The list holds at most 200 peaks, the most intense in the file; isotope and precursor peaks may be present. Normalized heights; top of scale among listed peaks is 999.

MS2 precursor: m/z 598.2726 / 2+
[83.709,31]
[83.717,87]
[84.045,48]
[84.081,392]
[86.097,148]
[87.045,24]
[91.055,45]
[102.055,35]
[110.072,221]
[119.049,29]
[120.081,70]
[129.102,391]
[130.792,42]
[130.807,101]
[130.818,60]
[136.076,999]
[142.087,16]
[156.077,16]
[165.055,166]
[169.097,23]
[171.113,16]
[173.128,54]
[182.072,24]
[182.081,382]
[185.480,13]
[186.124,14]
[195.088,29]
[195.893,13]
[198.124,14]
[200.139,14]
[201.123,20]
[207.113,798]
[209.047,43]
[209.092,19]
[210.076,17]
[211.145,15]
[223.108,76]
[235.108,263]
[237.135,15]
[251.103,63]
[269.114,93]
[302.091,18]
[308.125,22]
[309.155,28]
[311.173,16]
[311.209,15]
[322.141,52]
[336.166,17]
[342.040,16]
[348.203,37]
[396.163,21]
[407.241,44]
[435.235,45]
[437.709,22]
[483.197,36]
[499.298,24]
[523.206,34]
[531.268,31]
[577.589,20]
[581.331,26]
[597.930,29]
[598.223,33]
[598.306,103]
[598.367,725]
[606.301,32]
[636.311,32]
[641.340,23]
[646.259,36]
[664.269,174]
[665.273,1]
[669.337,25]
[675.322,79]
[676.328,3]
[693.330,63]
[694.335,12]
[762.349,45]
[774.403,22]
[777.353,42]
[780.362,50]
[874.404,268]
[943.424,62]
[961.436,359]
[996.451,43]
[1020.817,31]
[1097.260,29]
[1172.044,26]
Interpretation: AYSPLHGGSGSY (confident)
Modifications: none
Theoretical neutral mass: 1194.5306 Da
Mass error: +0.1 ppm
Matched intensity: 54%
Backbone bonds with an ion: 7 of 11
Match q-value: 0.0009
Species: Homo sapiens
Fragment assignments: 182.081 = y1 | 269.114 = y2 | 664.269 = y7 | 777.353 = y8 | 874.404 = y9 | 437.709 = y9²⁺ | 961.436 = y10 | 235.108 = b2 | 322.141 = b3 | 669.337 = b6 | 251.103 = y2-H2O | 308.125 = y3-H2O | 646.259 = y7-H2O | 943.424 = y10-H2O | 996.451 = b11-H2O | 207.113 = a2 | 641.340 = a6 | 195.088 = HG internal | 211.145 = PL internal | 348.203 = PLH internal | 435.235 = SPLH internal | 86.097 = Imm-L/I | 110.072 = Imm-H | 136.076 = Imm-Y | 665.273 = y7+i

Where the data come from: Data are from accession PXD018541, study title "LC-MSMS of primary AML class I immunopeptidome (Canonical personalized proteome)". The biological material was derived from Homo sapiens. Conditions of this sample: material: leukemic blasts; clinical group: acute myeloid leukemia; extract: MHC class I peptides. No protease was used to prepare these peptides. Measurements were performed with Q Exactive HF as the instrument.